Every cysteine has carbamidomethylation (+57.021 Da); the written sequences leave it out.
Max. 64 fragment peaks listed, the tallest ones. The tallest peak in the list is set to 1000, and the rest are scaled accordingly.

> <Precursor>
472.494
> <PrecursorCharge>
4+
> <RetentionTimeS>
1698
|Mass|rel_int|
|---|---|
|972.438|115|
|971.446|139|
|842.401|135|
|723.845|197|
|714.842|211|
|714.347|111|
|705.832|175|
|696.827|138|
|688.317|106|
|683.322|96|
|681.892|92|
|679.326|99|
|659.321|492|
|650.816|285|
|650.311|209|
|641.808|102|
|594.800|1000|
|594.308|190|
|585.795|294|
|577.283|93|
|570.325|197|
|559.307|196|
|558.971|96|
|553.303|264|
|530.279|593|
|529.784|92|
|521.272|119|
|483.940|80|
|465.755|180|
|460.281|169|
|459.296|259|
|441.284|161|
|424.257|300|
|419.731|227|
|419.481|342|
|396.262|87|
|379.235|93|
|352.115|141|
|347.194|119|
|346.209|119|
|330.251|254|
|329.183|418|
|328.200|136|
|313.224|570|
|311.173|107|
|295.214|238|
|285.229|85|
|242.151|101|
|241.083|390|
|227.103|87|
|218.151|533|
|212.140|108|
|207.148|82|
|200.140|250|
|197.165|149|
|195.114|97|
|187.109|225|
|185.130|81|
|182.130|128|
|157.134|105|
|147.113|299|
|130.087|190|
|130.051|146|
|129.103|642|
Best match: KAIQEEEERDQ[Deamidated]ALQAK
Match probability: 0.95
Alternatives: KAIQEEEERDQALQ[Deamidated]AK (prob. 0.05)
Modifications: deamidation on Q11
Molecular formula: C78H131N23O31
Explained intensity: 67%
Bonds covered: 12 of 15
Protein match: Probable splicing factor YJU2B (YJU2B, P13994)
Position in protein: 195-210
Measured neutral mass: 1885.947 Da
Marked peaks under the best match: y1-H2O 129.103; y1-NH3 130.087; y1 147.113; internal AI-CO 157.134; b2-H2O 182.130; internal AI 185.130; b2 200.140; b4-H2O++ 212.140; y2 218.151; internal IQ 242.151; a3 285.229; b3-H2O 295.214; b3 313.224; y3-H2O 328.200; y3-NH3 329.183; y3 346.209; b4-NH3 424.257; b4 441.284; y4 459.296; y8++ 465.755; y9-H2O++ 521.272; y9++ 530.279; b5-NH3 553.303; b5 570.325; y10-H2O++ 585.795; y10++ 594.800; y11-H2O++ 650.311; y11-NH3++ 650.816; y11++ 659.321; b11++ 679.326; b12-H2O++ 705.832; b12++ 714.842; y12++ 723.845

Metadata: Organism(s): Homo sapiens. The digest was prepared with trypsin. Acquired with HCD fragmentation.